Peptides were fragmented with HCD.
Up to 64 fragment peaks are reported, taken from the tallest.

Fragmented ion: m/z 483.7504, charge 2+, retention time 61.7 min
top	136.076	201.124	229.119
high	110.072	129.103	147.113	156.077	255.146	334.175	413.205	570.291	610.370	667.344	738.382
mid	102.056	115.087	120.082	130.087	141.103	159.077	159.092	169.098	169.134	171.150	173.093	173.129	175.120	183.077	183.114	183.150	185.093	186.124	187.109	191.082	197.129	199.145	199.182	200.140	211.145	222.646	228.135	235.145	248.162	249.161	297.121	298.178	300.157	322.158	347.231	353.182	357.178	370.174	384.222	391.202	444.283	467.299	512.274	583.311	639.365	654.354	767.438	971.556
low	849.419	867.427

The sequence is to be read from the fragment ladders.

Precursor m/z 483.7504 at 2+ works out to 965.486 Da neutral mass.

Start at 19.018 (water plus a proton) and follow the y series from the C-terminus:
y1 156.077: +137.059 = H
y2 255.146: +99.069 = V
y3 370.174: +115.028 = D
y5 570.291: +200.117 = a gap that could be L/I + S, or T + V
y6 667.344: +97.053 = P
y7 738.382: +71.038 = A
y8 867.427: +129.045 = E
Beyond the last y ion, up to the whole peptide (MH+): 99.07 = V

Series: b; read from: N-terminus; start: a proton (1.007):
b2 229.119: +228.112 = a gap that could be D + L/I, or E + V, or M + P
b3 300.157: +71.038 = A

Reading, N- to C-terminus: VEAP[200.117 Da]DVH (unresolved stretches are given as masses).

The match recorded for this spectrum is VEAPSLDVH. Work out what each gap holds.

200.117 = SL (calculated 200.116)
Whole peptide: calculated 965.482 Da, measured 965.486.

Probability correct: 99%
Assigned peaks:
m/z 102.056: immonium E
m/z 110.072: immonium H
m/z 141.103: internal AP-CO
m/z 156.077: y1
m/z 169.098: internal AP
m/z 185.093: internal PS
m/z 201.124: a2
m/z 229.119: b2
m/z 255.146: y2
m/z 298.178: internal PSL
m/z 300.157: b3
m/z 334.175: y6²⁺
m/z 370.174: y3
m/z 413.205: internal PSLD
m/z 512.274: internal PSLDV
m/z 570.291: y5
m/z 667.344: y6
m/z 738.382: y7
m/z 849.419: y8-H2O
m/z 867.427: y8